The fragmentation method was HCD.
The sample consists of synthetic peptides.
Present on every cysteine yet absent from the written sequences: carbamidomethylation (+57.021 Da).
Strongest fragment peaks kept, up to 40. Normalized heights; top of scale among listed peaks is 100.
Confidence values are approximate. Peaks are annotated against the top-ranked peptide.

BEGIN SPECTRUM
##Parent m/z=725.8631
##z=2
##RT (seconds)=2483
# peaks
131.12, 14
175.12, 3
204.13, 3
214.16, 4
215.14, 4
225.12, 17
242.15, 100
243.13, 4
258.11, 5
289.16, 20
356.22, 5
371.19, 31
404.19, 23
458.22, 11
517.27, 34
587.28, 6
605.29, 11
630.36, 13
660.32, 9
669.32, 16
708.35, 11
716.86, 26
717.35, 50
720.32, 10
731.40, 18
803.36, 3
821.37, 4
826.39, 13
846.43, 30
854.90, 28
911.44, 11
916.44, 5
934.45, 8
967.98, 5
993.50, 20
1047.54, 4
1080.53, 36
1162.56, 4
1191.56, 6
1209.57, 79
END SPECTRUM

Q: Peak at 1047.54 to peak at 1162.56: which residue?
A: The gap comes to 115.02. The residue that fits is aspartate (D), residue mass 115.03.

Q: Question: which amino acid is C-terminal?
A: Arginine, written R.

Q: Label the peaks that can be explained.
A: 175.12 y1 | 289.16 y2 | 404.19 y3 | 517.27 y4 | 630.36 y5 | 731.40 y6 | 846.43 y7 | 993.50 y8 | 1080.53 y9 | 1209.57 y10 | 669.32 y11++ | 242.15 b2 | 371.19 b3 | 458.22 b4 | 605.29 b5 | 720.32 b6 | 821.37 b7 | 934.45 b8 | 1047.54 b9 | 1162.56 b10 | 1191.56 y10-H2O | 660.32 y11-H2O++ | 225.12 b2-NH3 | 587.28 b5-H2O | 803.36 b7-H2O | 916.44 b8-H2O | 214.16 a2 | 716.86 precursor-H2O++ | 717.35 precursor-NH3++ | 215.14 internal TI | 258.11 internal QE

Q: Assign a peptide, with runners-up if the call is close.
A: LQESFDTILDNR (prob. 99%)

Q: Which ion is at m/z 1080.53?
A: At m/z 1080.53: y9, corresponding to the last 9 residues (SFDTILDNR), charge 1+.

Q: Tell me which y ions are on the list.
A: y1, y2, y3, y4, y5, y6, y7, y8, y9, y10 and y11.